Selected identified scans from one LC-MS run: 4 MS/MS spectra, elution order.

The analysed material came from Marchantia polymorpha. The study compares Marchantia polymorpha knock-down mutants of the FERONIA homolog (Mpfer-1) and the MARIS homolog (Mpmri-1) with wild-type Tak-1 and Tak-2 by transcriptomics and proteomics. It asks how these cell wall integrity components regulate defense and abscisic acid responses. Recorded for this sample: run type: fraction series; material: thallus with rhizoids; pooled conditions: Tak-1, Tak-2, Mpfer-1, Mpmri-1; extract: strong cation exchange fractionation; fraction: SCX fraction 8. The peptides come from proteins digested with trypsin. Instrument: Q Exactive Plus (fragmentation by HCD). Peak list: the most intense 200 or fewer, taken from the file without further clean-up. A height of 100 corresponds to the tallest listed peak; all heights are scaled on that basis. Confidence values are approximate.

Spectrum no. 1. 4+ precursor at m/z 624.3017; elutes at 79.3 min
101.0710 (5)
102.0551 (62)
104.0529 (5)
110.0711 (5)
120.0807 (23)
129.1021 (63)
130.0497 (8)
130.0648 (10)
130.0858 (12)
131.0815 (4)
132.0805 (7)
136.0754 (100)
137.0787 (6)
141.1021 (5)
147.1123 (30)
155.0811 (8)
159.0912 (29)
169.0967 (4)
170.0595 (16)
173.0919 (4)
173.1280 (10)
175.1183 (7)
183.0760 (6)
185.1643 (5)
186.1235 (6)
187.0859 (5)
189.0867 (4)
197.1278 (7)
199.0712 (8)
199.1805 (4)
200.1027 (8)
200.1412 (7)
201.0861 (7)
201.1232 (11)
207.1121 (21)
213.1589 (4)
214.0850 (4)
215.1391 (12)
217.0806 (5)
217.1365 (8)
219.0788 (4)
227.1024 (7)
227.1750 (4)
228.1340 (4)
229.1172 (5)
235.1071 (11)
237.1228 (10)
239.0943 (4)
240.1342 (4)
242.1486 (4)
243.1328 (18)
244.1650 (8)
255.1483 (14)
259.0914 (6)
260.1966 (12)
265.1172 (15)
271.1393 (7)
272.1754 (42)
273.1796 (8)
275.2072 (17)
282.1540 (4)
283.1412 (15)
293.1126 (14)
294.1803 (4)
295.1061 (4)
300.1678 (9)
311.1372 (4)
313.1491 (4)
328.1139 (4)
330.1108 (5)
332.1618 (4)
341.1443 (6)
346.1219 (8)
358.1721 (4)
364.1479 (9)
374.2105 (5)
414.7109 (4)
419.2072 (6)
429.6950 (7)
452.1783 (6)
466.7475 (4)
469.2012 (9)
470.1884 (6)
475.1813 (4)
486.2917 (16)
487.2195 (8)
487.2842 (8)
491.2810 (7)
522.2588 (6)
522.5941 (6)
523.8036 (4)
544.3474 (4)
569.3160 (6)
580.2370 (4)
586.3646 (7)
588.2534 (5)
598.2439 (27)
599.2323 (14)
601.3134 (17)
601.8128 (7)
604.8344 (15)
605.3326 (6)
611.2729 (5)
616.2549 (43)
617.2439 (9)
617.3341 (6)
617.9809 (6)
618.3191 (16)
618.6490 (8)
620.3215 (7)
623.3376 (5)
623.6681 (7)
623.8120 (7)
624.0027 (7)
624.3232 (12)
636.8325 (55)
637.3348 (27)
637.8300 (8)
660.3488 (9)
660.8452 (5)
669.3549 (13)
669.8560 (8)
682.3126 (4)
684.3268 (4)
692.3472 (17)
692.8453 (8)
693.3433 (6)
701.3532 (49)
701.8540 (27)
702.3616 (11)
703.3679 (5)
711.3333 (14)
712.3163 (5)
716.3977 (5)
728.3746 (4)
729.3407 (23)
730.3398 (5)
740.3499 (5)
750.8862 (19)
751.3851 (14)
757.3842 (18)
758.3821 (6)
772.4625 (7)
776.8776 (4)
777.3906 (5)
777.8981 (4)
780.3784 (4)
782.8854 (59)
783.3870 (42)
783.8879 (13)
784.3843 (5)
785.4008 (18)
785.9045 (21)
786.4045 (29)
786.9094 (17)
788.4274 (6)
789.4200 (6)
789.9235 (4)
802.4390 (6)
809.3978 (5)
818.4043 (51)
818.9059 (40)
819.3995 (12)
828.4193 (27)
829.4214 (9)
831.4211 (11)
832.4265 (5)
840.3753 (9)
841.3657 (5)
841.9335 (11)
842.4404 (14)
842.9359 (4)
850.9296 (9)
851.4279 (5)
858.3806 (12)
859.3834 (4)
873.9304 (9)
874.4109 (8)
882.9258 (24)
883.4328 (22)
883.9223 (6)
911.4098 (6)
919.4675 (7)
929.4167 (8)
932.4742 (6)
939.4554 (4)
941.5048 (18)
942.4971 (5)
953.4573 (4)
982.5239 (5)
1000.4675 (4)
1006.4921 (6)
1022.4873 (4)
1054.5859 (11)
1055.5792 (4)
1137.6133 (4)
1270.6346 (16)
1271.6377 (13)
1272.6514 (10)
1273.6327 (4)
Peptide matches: {"QAASEELEAYEAM(+15.99)LLAHESEKK via the M+1 peak": "99%"}
Molecular formula: C106H169N27O40S
Cleavages seen: 18 of 21
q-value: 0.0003
Source protein: Phospholipase A-2-activating protein (AXG93_1587s1290, A0A176WP14)
Position in protein: 300-321
Neutral mass: 2493.178 Da (M+1 peak)
Marked peaks: imm Y = 136.08 | y(1)-18 = 129.10 | imm E = 102.06 | y(13)^2+ = 782.89 | y(11)^2+ = 636.83 | y(14)^2+ = 818.40 | y(12)^2+ = 701.35 | b(6) = 616.25 | y(13)^2+ iso1 = 783.39 | y(14)^2+ iso1 = 818.91 | y(1) = 147.11 | y(14)-64^2+ = 786.40 | y(7) = 828.42 | y(11)^2+ iso1 = 637.33 | b(6)-18 = 598.24 | y(12)^2+ iso1 = 701.85 | y(15)^2+ = 882.93 | b(7) = 729.34 | y(15)^2+ iso1 = 883.43 | AY-28 internal = 207.11 | y(13)-64^2+ = 750.89 | EL internal = 243.13 | y(6) = 757.38 | y(8) = 941.50 | y(2) = 275.21 | y(12)-18^2+ = 692.35 | y(14)-64^2+ iso1 = 786.91 | y(10)^2+ = 601.31 | y(11)-64^2+ = 604.83 | YE-28 internal = 265.12 | b(7)-18 = 711.33 | b(6)-17 = 599.23 | YE internal = 293.11 | y(13)-64^2+ iso1 = 751.39 | y(12)-64^2+ = 669.35 | y(13)^2+ iso2 = 783.89 | b(8) = 858.38 | y(1)-17 = 130.09 | EL-28 internal = 215.14 | y(9) = 1054.59 | AY internal = 235.11 | y(12)^2+ iso2 = 702.36 | EAY internal = 364.15 | y(7) iso1 = 829.42 | b(8)-18 = 840.38 | y(15)-64^2+ = 850.93 | b(5)-18 = 469.20 | SEE internal = 346.12 | b(9) = 929.42 | b(2) = 200.10 | y(12)-18^2+ iso1 = 692.85 | y(12)-64^2+ iso1 = 669.86 | y(15)-17^2+ = 874.41 | SE-18 internal = 199.07 | b(3) = 271.14 | y(10)^2+ iso1 = 601.81 | y(4) = 491.28 | y(5) = 620.32 | EA internal = 201.09 | imm Y iso1 = 137.08 | b(9)-18 = 911.41 | EE internal = 259.09 | y(10)-64^2+ = 569.32 | y(6) iso1 = 758.38 | y(11)-64^2+ iso1 = 605.33 | b(2)-17 = 183.08 | y(13)^3+ iso1 = 522.59 | y(13)^3+ = 522.26 | b(5)-17 = 470.19 | y(12)-18^2+ iso2 = 693.34 | b(4)-17 = 341.14 | M(+15.99)LL internal = 374.21 | b(7) iso1 = 730.34 | a(1) = 101.07 | y(15)-64^2+ iso1 = 851.43 | imm M = 104.05 | imm H = 110.07 | y(6)-17 = 740.35 | y(13)^2+ iso3 = 784.38 | y(14)-18^2+ = 809.40 | SE internal = 217.08 | b(7)-17 = 712.32 | LL-28 internal = 199.18 | EA-28 internal = 173.09 | AM(+15.99) internal = 219.08 | SEE-18 internal = 328.11 | AM(+15.99)L internal = 332.16 | y(7)^2+ = 414.71 | SE-28 internal = 189.09 | LL internal = 227.18 | b(8) iso1 = 859.38 | b(4) = 358.17

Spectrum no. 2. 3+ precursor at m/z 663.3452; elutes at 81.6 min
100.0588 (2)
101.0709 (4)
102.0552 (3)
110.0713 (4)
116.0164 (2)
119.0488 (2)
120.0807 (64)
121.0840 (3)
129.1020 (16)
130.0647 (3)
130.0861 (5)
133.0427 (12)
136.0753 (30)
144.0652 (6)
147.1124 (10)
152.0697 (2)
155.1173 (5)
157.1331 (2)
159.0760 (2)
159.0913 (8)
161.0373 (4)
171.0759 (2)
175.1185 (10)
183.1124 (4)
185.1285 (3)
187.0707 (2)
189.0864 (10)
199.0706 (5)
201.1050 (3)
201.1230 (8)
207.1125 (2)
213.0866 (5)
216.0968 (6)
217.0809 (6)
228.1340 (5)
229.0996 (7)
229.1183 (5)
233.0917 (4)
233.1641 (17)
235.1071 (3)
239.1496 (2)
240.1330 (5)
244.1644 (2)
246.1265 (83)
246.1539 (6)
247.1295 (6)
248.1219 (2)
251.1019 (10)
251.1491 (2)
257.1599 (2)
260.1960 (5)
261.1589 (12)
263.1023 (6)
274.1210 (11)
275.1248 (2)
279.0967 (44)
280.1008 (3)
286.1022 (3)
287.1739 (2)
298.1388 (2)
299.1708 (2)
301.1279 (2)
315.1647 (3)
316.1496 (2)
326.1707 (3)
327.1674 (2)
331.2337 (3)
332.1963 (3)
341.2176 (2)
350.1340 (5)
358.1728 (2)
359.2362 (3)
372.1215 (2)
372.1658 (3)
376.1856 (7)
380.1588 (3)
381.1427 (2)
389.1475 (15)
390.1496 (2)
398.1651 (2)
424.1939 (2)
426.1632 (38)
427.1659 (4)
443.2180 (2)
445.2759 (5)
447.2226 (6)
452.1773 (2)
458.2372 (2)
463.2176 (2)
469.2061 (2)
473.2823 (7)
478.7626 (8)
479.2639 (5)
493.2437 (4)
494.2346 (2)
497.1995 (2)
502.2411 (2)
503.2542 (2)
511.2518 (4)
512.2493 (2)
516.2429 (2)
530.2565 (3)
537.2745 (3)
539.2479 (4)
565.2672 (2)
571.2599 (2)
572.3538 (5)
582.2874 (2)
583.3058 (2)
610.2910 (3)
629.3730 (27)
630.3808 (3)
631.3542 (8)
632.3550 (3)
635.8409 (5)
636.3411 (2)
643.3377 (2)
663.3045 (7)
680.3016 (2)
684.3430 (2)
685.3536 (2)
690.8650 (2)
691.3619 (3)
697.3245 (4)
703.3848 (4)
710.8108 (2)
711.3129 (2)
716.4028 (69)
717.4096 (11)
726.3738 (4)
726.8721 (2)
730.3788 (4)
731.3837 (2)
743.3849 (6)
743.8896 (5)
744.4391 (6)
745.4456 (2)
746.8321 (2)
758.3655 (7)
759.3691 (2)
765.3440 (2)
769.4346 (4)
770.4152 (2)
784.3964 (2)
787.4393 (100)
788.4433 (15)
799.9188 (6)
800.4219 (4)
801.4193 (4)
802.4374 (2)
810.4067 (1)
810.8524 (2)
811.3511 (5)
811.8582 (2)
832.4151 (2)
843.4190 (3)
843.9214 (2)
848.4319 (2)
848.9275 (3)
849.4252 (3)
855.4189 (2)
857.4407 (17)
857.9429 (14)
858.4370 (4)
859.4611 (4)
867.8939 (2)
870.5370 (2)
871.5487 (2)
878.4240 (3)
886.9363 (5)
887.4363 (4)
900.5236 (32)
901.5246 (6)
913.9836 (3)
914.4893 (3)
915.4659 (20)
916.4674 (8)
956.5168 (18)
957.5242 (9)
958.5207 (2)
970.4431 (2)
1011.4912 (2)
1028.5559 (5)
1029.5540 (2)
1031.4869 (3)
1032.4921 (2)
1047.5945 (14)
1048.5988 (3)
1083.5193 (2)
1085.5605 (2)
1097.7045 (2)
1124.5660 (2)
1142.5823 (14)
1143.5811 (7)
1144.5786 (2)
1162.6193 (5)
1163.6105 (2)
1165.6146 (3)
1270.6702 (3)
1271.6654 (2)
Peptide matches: {"C(+57.02)IDLSQKGEPDIWNAIK via the M+1 peak": "90%"}
Molecular formula: C87H139N23O28S
Cleavages seen: 15 of 16
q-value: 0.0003
Neutral mass: 1987.014 Da (M+1 peak)
Marked peaks: a(2) = 246.13 | y(8) = 956.52 | y(15)^2+ = 857.44 | y(1)-18 = 129.10 | b(3) = 389.15 | y(15)^2+ iso1 = 857.94 | y(10) = 1142.58 | a(1) = 133.04 | b(2) = 274.12 | y(1) = 147.11 | y(8) iso1 = 957.52 | y(8)^2+ = 478.76 | y(5) = 631.35 | imm W = 159.09 | y(10) iso1 = 1143.58 | y(13)^2+ = 743.38 | y(6) = 744.44 | a(2) iso1 = 247.13 | y(2) = 260.20 | y(1)-17 = 130.09 | y(11)^2+ = 635.84 | y(13)^2+ iso1 = 743.89 | y(4) = 445.28 | y(8)^2+ iso1 = 479.26 | y(15)^2+ iso2 = 858.44 | PDIWNA internal = 697.32 | imm Q = 101.07 | y(7) = 859.46 | y(11) = 1270.67 | b(9) = 1031.49 | KGE internal = 315.16 | y(15)-17^2+ = 848.93 | y(16)^2+ iso1 = 914.49 | imm E = 102.06 | y(5) iso1 = 632.36 | y(12)-17^2+ = 691.36 | PDI internal = 326.17 | y(3) = 331.23 | WNA internal = 372.17 | y(16)^2+ = 913.98 | y(15)-17^2+ iso1 = 849.43 | y(11)^2+ iso1 = 636.34 | y(9) = 1085.56 | b(9)^2+ = 516.24 | y(6) iso1 = 745.45 | b(3) iso1 = 390.15 | DLS internal = 316.15 | y(11) iso1 = 1271.67 | y(12)-18^2+ = 690.87 | PDIW internal = 512.25 | y(10)-18 = 1124.57 | y(15)-18^2+ = 848.43 | b(9) iso1 = 1032.49 | y(10) iso2 = 1144.58 | DLS-18 internal = 298.14 | b(2) iso1 = 275.12 | NAI internal = 299.17 | y(8) iso2 = 958.52

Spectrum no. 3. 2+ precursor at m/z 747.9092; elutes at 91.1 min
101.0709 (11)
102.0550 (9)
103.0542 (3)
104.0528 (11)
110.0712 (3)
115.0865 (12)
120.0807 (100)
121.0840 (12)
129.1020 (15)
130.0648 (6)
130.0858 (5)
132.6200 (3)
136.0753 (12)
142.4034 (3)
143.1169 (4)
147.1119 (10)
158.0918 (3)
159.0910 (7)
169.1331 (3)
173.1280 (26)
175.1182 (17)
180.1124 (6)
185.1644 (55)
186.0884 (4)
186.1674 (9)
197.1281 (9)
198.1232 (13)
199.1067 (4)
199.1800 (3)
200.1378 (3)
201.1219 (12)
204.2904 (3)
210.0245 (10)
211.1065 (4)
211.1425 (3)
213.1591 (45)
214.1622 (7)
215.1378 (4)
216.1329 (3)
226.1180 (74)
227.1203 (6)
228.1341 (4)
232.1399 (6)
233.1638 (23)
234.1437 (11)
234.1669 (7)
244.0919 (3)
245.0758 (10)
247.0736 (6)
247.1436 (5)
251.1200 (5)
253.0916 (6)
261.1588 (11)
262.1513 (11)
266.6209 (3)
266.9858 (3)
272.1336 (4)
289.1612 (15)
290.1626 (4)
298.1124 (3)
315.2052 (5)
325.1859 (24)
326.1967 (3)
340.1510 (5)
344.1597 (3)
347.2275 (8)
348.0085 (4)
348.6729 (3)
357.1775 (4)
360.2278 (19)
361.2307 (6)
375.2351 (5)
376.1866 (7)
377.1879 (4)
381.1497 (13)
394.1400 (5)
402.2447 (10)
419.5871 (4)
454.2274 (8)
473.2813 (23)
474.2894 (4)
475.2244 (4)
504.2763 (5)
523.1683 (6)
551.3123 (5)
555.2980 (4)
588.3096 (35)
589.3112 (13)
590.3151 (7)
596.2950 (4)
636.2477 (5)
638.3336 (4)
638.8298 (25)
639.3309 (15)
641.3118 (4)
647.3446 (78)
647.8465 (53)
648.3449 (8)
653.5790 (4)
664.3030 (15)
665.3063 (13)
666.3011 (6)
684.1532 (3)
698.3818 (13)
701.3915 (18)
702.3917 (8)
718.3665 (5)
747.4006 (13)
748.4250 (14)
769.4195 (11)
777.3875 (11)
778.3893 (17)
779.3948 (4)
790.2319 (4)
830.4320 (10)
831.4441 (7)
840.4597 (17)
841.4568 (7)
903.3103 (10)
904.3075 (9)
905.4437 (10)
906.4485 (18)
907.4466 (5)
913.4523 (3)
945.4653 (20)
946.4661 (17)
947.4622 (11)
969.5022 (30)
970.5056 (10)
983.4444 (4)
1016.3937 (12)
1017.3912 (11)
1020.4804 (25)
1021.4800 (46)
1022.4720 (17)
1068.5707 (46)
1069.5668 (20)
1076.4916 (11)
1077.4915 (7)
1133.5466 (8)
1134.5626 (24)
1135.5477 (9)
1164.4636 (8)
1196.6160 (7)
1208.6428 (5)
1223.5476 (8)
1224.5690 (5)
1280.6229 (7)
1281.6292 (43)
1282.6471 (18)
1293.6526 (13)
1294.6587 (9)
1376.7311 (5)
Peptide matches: {"SIPQVEAAFGFLSK via the M+1 peak": "90%"}
Molecular formula: C70H108N16O20
Cleavages seen: 11 of 13
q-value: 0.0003
Neutral mass: 1493.804 Da (M+1 peak)
Marked peaks: imm F = 120.08 | y(12)^2+ = 647.34 | y(12)^2+ iso1 = 647.85 | y(10) = 1068.57 | y(9) = 969.50 | a(2) = 173.13 | y(12)-17^2+ = 638.83 | PQV internal = 325.19 | y(10) iso1 = 1069.57 | y(8) = 840.46 | y(1)-18 = 129.10 | y(12)-17^2+ iso1 = 639.33 | parent^2+ = 747.40 | y(6) = 698.38 | b(2) = 201.12 | imm F iso1 = 121.08 | y(2) = 234.14 | y(7) = 769.42 | imm Q = 101.07 | y(1) = 147.11 | y(9) iso1 = 970.51 | imm E = 102.06 | y(12)^2+ iso2 = 648.34 | y(3) = 347.23 | PQVE internal = 454.23 | y(8) iso1 = 841.46 | y(11) = 1196.62 | y(1)-17 = 130.09 | y(5) = 551.31 | QVE internal = 357.18 | y(12)-18^2+ = 638.33 | y(2)-18 = 216.13

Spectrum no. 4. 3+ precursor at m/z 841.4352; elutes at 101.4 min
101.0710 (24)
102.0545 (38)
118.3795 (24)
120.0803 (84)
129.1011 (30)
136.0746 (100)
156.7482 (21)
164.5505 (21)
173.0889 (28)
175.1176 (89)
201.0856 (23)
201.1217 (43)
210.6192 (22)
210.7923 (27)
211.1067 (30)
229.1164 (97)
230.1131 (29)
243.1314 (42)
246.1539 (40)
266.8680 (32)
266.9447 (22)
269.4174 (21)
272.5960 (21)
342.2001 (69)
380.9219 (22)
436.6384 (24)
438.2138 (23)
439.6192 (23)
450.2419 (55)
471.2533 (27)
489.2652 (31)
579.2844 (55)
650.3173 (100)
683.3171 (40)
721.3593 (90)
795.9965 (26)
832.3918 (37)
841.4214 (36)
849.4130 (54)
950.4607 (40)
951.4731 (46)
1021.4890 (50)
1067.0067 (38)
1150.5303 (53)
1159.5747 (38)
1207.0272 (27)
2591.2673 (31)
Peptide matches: {"EVLFLGELEEVLEATQAAEFQR via the M+1 peak": "99%"}
Molecular formula: C113H177N27O38
Cleavages seen: 13 of 21
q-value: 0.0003
Neutral mass: 2521.284 Da (M+1 peak)
Marked peaks: y(5) = 650.32 | b(2) = 229.12 | y(6) = 721.36 | y(1) = 175.12 | imm F = 120.08 | b(3) = 342.20 | y(4) = 579.28 | y(3) = 450.24 | y(7) = 849.41 | y(10) = 1150.53 | y(9) = 1021.49 | a(2) = 201.12 | EL internal = 243.13 | y(8) = 950.46 | b(10) = 1159.57 | a(1) = 102.05 | y(7)-17 = 832.39 | b(4) = 489.27 | b(2)-18 = 211.11 | TQ internal = 230.11 | AT internal = 173.09 | b(4)-18 = 471.25 | imm Q = 101.07 | EA internal = 201.09